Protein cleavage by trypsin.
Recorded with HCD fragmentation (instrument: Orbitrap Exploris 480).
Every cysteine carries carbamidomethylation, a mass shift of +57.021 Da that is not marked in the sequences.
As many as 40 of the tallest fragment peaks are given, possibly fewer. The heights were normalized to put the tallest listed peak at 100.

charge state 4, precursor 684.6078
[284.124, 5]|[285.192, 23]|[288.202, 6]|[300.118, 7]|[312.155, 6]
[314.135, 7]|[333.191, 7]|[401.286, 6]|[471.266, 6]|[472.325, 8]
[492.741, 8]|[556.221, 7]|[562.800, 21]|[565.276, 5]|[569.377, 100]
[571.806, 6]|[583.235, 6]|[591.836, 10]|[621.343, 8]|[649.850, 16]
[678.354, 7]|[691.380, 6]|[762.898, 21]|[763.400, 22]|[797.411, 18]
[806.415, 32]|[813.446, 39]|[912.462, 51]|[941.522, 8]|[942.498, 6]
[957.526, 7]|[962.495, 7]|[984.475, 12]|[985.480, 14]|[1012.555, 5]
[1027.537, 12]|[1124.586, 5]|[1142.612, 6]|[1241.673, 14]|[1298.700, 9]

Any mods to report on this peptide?
No modifications to list.

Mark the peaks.
y5 569.377; b19^2 912.462; y7 813.446; b17^2 806.415; y5^2 285.192; b16^2 M+1 763.400; y10^2 562.800; b16^2 762.898; y15^2 797.411; b14^2 649.850; b13 1241.673; y9 1027.537; b14 1298.700; y4 472.325; b13^2 621.343; b10 957.526; int(PDVED) 556.221; int(SPD) 300.118; int(PES) 314.135; b12 1142.612; b12^2 571.806; y2 288.202; int(PDV) 312.155; y3 401.286; y10 1124.586; int(GPE) 284.124

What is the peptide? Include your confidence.
LGGSVVAHVHGQVGPESPDVEDPALLR
Match confidence: almost certain
Another precursor seems to contribute: ADVAAHITGTVWK (2+), giving y2 333.191; b6 565.276; b7 678.354; y6 691.380; y8 941.522; y9 1012.555